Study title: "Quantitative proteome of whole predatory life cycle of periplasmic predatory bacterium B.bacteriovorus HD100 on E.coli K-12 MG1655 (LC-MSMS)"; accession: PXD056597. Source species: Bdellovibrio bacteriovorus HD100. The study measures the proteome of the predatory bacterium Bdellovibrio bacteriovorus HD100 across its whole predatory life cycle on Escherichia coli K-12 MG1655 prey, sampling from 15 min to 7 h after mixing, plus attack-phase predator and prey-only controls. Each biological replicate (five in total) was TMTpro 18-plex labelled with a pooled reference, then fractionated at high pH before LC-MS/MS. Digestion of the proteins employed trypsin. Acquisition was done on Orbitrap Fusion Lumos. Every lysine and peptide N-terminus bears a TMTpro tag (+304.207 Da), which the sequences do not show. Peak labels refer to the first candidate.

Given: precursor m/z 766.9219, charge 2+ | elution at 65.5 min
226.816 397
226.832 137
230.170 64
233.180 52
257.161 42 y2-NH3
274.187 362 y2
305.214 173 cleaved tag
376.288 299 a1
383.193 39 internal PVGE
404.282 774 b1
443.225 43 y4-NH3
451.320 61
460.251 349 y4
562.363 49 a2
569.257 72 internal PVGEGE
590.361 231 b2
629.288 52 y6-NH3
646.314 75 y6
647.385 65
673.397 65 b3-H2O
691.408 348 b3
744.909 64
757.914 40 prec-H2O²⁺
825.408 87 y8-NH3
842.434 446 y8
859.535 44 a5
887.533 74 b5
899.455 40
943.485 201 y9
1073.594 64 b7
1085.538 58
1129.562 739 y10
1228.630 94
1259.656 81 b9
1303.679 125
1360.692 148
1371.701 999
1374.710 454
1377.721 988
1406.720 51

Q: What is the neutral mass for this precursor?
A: A neutral mass of 1531.829 Da follows from (m/z − 1.00728) × 2.

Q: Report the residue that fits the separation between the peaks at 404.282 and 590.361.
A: Gap of 186.079 observed, consistent with residue mass 186.079 for tryptophan (W).

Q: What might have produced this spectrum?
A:
  VWTPVGEGEVR | 0.99

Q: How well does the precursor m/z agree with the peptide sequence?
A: Theoretical m/z = 766.9232, thus error = -1.8 ppm.

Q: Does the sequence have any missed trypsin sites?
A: No site was missed.

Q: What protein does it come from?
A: UDP-N-acetylmuramoyl-L-alanyl-D-glutamate--2,6-diaminopimelate ligase (murE, Q6MIF4), residues 285 to 295.